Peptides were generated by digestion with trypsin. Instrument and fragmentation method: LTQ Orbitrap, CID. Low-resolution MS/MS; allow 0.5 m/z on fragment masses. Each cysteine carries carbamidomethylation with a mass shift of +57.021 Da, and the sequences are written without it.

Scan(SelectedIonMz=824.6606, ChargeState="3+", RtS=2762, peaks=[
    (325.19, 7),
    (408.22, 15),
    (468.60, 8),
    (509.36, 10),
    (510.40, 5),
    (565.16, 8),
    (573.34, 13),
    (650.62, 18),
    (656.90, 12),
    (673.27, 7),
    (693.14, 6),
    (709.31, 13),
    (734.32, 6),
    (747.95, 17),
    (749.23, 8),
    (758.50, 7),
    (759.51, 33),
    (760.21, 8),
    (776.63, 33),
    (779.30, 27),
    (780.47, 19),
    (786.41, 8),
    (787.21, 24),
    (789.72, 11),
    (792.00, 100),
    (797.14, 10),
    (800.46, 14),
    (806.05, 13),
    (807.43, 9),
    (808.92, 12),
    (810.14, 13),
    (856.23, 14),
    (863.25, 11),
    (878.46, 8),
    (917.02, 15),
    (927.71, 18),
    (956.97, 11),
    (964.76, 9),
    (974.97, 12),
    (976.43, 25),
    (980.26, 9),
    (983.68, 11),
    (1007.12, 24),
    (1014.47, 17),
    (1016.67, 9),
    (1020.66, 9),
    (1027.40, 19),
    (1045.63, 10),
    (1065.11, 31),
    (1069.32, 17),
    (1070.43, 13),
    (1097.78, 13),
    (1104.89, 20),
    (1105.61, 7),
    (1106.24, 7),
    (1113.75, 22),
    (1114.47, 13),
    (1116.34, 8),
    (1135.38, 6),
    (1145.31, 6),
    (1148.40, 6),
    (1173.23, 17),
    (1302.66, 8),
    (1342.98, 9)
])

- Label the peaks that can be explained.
  408.22 (y3) | 673.27 (b6) | 779.30 (y6) | 792.00 (prec-H3PO4+++) | 956.97 (y15++) | 976.43 (b16++) | 1014.47 (y16++) | 1027.40 (b9-NH3) | 1065.11 (y18-H3PO4++) | 1106.24 (b18++)

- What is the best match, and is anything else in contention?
  * NMAQDLQDKES[Phospho]S[Phospho]GEEEIFNK | 99%

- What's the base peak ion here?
  At m/z 792.00 the ion is prec-H3PO4+++, which denotes the whole peptide after loss of phosphoric acid.

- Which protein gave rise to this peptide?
  Leucine rich repeat containing 37A (Lrrc37a, B1AWG4), residues 3254 to 3273.

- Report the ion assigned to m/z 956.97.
  m/z 956.97 is labelled y15++, which refers to the last 15 residues (LQDKESSGEEEIFNK), charge 2+.

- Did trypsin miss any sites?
  Uncut after K9; total 1.